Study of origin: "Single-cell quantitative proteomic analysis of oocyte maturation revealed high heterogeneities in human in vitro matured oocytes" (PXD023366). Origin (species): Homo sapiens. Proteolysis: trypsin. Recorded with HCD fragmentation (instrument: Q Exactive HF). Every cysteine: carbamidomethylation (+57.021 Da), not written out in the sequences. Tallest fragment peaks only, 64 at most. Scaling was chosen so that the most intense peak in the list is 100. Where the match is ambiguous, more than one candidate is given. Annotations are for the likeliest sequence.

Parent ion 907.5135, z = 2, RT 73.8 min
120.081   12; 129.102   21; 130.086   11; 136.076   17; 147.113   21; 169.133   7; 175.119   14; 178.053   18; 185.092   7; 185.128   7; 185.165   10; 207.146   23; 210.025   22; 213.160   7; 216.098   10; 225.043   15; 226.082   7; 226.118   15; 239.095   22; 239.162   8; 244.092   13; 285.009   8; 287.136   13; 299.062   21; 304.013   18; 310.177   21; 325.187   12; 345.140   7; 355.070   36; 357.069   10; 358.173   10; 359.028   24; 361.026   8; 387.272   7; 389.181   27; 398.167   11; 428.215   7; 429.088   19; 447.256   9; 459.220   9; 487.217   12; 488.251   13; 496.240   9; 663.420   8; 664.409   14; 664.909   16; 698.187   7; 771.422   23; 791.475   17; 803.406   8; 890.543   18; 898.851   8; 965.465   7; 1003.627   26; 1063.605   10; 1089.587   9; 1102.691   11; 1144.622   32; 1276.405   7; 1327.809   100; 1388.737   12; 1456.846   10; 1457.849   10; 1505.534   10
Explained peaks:
136.076	immonium Y
175.119	y1
216.098	ASG internal
287.136	b4
325.187	PQV internal
345.140	SGAE internal
358.173	b5
387.272	y3
459.220	a6
487.217	b6
663.420	y5
664.409	y11^2
664.909	y11^2 iso1
791.475	y6
890.543	y7
1003.627	y8
1102.691	y9
1327.809	y11
1456.846	y12
1457.849	y12 iso1
Best hit: AASGAEPQVLVQYLVLR
ID confidence: 99%
PTMs: none; Elemental formula: C82H136N22O24; Theoretical neutral mass: 1813.0098 Da; Mass error: +1.5 ppm; Bonds covered: 10 of 16; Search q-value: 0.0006; Protein match: Putative peptidyl-tRNA hydrolase PTRHD1 (PTRHD1, Q6GMV3); Protein positions: 16-32; Observed mass: 1813.012 Da; Specificity: one end was not made by the enzyme; Stretches of unproven order: A1-G4, P7-Q8, Y13-L14, V15-L16